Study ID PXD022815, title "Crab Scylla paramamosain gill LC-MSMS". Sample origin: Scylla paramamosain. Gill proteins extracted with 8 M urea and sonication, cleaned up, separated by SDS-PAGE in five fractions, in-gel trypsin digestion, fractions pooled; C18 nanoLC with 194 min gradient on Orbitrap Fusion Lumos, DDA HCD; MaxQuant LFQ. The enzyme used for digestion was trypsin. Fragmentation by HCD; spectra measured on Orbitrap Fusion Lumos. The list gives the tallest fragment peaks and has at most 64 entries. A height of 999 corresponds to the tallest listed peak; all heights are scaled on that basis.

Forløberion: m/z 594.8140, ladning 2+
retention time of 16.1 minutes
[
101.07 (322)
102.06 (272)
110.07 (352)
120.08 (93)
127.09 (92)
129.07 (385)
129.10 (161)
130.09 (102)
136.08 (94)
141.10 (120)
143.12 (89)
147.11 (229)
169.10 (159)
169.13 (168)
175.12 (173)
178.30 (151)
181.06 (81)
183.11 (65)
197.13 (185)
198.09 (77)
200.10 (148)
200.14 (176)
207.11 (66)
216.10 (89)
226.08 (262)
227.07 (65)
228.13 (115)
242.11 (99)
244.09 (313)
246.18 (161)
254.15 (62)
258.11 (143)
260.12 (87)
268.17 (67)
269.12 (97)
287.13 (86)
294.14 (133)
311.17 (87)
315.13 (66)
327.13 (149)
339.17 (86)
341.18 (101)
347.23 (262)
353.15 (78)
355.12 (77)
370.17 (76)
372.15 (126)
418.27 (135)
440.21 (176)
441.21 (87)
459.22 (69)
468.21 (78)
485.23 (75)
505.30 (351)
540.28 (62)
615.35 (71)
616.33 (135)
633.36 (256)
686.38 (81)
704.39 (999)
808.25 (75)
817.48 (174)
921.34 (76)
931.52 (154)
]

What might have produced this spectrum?
GAENIAQSATVK
Confidence in the match: firm

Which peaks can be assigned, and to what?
{"a2+": 101.07, "immonium E": 102.06, "b2+": 129.07, "y1-H2O+": 129.10, "y1-NH3+": 130.09, "y1+": 147.11, "internal-QS-H2O": 198.09, "internal-AQ": 200.10, "internal-NI-CO": 200.14, "internal-QS": 216.10, "internal-EN-H2O": 226.08, "internal-NI": 228.13, "internal-SAT-H2O": 242.11, "internal-EN": 244.09, "y2+": 246.18, "b3+": 258.11, "internal-SAT": 260.12, "internal-AQS-H2O": 269.12, "internal-AQS": 287.13, "internal-AEN": 315.13, "y3+": 347.23, "b4-NH3+": 355.12, "b4+": 372.15, "y4+": 418.27, "b5-NH3+": 468.21, "b5+": 485.23, "y5+": 505.30, "y6-H2O+": 615.35, "y6-NH3+": 616.33, "y6+": 633.36, "y7-H2O+": 686.38, "y7+": 704.39, "y8+": 817.48, "y9+": 931.52}